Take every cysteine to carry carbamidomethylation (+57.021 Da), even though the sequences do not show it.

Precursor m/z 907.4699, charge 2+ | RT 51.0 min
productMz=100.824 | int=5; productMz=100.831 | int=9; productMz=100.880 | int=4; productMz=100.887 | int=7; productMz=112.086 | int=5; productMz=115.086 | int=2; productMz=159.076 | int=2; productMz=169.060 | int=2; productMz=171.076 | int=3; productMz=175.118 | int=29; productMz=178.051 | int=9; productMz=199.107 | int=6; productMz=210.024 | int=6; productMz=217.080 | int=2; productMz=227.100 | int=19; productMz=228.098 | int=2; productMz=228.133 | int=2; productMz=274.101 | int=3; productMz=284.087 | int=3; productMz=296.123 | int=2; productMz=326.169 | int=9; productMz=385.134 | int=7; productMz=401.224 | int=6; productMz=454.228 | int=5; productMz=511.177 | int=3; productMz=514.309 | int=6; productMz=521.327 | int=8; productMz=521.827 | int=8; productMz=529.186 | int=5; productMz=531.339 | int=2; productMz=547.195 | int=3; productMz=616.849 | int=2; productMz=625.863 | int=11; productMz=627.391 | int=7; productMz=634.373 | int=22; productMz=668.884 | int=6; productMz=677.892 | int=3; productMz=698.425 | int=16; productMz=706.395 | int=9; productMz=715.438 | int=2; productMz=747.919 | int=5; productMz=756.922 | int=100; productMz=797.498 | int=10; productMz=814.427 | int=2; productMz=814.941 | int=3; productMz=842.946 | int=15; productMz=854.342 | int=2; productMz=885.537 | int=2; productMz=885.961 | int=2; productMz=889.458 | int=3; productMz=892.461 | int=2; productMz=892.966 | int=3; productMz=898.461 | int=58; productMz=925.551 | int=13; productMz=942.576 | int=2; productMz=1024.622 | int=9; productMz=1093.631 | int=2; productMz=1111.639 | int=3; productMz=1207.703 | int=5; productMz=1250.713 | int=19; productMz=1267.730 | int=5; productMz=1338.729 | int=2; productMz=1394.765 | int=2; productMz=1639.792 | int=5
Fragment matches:
y1: 175.118
y4: 531.339
y8: 942.576
y9²⁺: 521.327
y11: 1267.730
y11²⁺: 634.373
y12²⁺: 677.892
y13²⁺: 706.395
y14²⁺: 756.922
y15²⁺: 814.427
y16²⁺: 842.946
b6: 547.195
y3-NH3: 401.224
y4-NH3: 514.309
y5-NH3: 627.391
y6-NH3: 698.425
y7-NH3: 797.498
y8-NH3: 925.551
y9-NH3: 1024.622
y11-NH3: 1250.713
y11-NH3²⁺: 625.863
y12-H2O²⁺: 668.884
y13-NH3: 1394.765
y14-H2O²⁺: 747.919
b2-H2O: 169.060
b3-H2O: 284.087
b4-H2O: 385.134
b6-H2O: 529.186
b9-H2O: 854.342
a2: 159.076
a3: 274.101
precursor-H2O²⁺: 898.461
PE-CO internal: 199.107
DT internal: 217.080
PE internal: 227.100
VQ internal: 228.133
PEV internal: 326.169
PEVQ internal: 454.228
R-NH3 immonium: 112.086
y9²⁺ 13C: 521.827
Candidates:
- EGDTGSPEVQVALLSRR [0.99]
Monoisotopic mass: 1812.9330 Da
Protein match: Small ribosomal subunit protein uS15 (rpsO, O86655)
Observed mass: 1812.925 Da
Order not fixed by the main ion series: P7-E8, Q10-L13, L14-R16

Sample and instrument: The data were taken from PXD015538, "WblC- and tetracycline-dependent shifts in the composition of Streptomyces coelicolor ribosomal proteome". Organism(s): Streptomyces coelicolor A3(2). YEME cultures treated with 0.25 µg/ml tetracycline for 2 h; 70S ribosomes purified by sucrose gradient, urea denatured, reduced, alkylated, trypsin digested, C18 cleaned; nanoLC C18 100 min gradient, Q Exactive HCD, label-free quantification in MaxQuant. Recorded for this sample: strain: A3(2); material: 70S ribosome fraction; genotype: wblC deletion mutant; treatment: tetracycline; dose: 0.25 µg/ml; time: 2 h. Protease for the digest: trypsin. Acquired on Q Exactive with HCD.